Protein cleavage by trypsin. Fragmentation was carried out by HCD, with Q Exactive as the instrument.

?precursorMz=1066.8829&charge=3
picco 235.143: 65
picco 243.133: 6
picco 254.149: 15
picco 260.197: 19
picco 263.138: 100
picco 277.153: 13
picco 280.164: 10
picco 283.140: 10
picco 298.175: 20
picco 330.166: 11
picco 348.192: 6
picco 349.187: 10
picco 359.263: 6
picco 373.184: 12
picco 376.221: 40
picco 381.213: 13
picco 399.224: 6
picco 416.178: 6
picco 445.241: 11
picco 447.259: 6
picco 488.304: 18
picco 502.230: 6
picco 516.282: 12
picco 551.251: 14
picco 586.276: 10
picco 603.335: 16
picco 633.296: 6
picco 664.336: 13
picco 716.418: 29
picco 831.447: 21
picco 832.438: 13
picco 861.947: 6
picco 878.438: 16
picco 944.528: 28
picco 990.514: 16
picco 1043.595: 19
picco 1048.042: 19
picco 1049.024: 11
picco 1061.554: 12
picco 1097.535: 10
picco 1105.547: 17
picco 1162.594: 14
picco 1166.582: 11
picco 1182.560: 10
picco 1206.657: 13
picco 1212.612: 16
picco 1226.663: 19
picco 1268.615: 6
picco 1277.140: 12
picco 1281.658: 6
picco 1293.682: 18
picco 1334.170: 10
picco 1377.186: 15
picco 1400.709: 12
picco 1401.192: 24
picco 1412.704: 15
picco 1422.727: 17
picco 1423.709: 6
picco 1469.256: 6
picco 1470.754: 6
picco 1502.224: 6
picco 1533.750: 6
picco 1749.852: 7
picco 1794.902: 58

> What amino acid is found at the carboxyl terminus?
That is lysine (K).

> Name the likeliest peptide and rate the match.
1) VYLASLETLDNGKPFQESYVLDLDEVIK, high, 99%

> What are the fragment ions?
260.197 is y(2), 359.263 is y(3), 488.304 is y(4), 603.335 is y(5), 716.418 is y(6), 831.447 is y(7), 944.528 is y(8), 1043.595 is y(9), 1206.657 is y(10), 1293.682 is y(11), 1422.727 is y(12), 1794.902 is y(15), 990.514 is y(17)(2+), 263.138 is b(2), 376.221 is b(3), 447.259 is b(4), 1533.750 is y(13)-NH3, 516.282 is b(5)-H2O, 235.143 is a(2), 243.133 is int(LE), 277.153 is int(YL), 330.166 is int(SLE), 348.192 is int(YLA), 373.184 is int(PFQ), 502.230 is int(PFQE)

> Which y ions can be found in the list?
y2, y3, y4, y5, y6, y7, y8, y9, y10, y11, y12, y15 and y17.

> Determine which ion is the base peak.
The ion at m/z 263.138 is b(2), corresponding to the first 2 residues (VY), charge 1+.

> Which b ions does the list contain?
b2, b3 and b4.